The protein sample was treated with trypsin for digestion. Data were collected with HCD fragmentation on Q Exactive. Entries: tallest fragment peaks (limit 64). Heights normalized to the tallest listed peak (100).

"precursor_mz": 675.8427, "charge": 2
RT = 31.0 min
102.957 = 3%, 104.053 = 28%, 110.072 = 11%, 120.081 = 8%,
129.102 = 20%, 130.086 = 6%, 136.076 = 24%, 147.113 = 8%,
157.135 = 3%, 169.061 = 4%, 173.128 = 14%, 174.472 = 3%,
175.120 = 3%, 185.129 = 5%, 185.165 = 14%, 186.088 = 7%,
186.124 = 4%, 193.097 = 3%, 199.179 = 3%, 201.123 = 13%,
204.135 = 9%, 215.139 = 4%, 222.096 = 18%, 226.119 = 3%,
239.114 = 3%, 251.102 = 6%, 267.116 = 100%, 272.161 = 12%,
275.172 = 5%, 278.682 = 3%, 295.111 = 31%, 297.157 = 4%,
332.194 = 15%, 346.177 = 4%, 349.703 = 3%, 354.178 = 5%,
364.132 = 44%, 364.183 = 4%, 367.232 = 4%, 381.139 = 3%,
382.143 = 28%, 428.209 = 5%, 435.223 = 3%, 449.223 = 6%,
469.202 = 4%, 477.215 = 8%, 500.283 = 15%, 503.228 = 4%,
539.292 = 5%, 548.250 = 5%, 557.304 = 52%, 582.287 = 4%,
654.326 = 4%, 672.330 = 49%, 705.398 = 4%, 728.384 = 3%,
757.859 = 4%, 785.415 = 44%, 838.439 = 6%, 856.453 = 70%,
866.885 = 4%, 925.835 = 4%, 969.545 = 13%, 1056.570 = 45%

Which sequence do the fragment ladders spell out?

Since the precursor at m/z 675.8427 has charge 2+, its neutral mass is 1349.671 Da.

y ladder, starting at 19.018 for water plus a proton, read from the C-terminus:
y1 147.113: +128.095 = K
y2 204.135: +57.022 = G
y3 275.172: +71.037 = A
y4 332.194: +57.022 = G
y6 500.283: +168.089 = a gap that may be A + P (this step gives no order)
y7 557.304: +57.021 = G
y8 672.330: +115.026 = D
y9 785.415: +113.085 = L/I
y10 856.453: +71.038 = A
y11 969.545: +113.092 = L/I
y12 1056.570: +87.025 = S
From the last y ion to the intact peptide (MH+): 294.11 = a gap that may be F + M(+15.99), or M + Y (this step gives no order)

From the N-terminus, the b series, with one proton (1.007) as its origin:
b2 295.111: +294.104 = a gap that may be F + M(+15.99), or M + Y (this step gives no order)
b3 382.143: +87.032 = S

The steps fix (294.104 Da)SLALDG(168.089 Da)GAGK, where a mass stands for residues that they leave open. Read L as L or I.

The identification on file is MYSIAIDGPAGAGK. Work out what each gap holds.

294.104: MY, 294.104 by calculation
168.089: PA, 168.090 by calculation
Its calculated mass is 1349.665 Da, and the precursor gives 1349.671.

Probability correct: 0.99
Peak annotations: {"y1": 147.113, "y2": 204.135, "y3": 275.172, "y4": 332.194, "y6": 500.283, "y7": 557.304, "y8": 672.330, "y9": 785.415, "y10": 856.453, "y11": 969.545, "y12": 1056.570, "b2": 295.111, "b3": 382.143, "y1-H2O": 129.102, "y1-NH3": 130.086, "y2-H2O": 186.124, "y8-H2O": 654.326, "y10-H2O": 838.439, "b3-H2O": 364.132, "b4-H2O": 477.215, "b5-H2O": 548.250, "a2": 267.116, "int IA-CO": 157.135, "int SI-CO": 173.128, "int IA": 185.129, "int GAG": 186.088, "int SI": 201.123, "int GPA": 226.119, "int YS": 251.102, "int SIA": 272.161, "int PAGA": 297.157, "int PAGAG": 354.178, "int YSIA": 435.223, "imm. M": 104.053, "imm. Y": 136.076}